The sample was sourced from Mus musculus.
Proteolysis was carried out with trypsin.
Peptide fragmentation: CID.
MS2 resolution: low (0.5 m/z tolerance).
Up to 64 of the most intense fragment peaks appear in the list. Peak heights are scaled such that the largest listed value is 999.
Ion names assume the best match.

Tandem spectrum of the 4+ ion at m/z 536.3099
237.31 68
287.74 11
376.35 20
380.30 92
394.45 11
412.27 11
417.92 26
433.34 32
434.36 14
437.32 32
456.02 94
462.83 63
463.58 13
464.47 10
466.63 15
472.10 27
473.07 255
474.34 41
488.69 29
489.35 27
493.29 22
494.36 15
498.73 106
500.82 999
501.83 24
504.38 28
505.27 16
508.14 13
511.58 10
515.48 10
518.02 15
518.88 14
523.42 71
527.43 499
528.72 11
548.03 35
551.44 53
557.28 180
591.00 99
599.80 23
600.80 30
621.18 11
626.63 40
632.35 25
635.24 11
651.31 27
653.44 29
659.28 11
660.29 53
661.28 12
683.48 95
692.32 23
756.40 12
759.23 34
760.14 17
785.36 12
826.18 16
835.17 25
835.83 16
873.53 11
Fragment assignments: b_5 2+ 380.30; y_2-NH3 456.02; y_2 473.07; b_8-H2O 2+ or y_8-NH3 2+ 527.43; y_3-NH3 557.28; y_9-H2O 2+ or y_9-NH3 2+ 591.00; y_9 2+ 599.80; b_9 2+ 600.80; b_10 2+ 651.31; b_4 660.29; b_4 13C 661.28; y_11-H2O 2+ 683.48; y_11 2+ 692.32; b_5 759.23; b_5 13C 760.14
Sequences that fit:
1. [TMT6plex]-SETLVNAQQTPLGTPK[TMT6plex]: secure, 99%
Modifications: a TMT 6/10/11-plex tag on the N-terminus and a TMT 6/10/11-plex tag on K16 | Formula: C88[13C]8H162N22[15N]2O30 | Theoretical neutral mass: 2141.2098 Da | Taxon: Mus musculus | Measured neutral mass: 2141.210 Da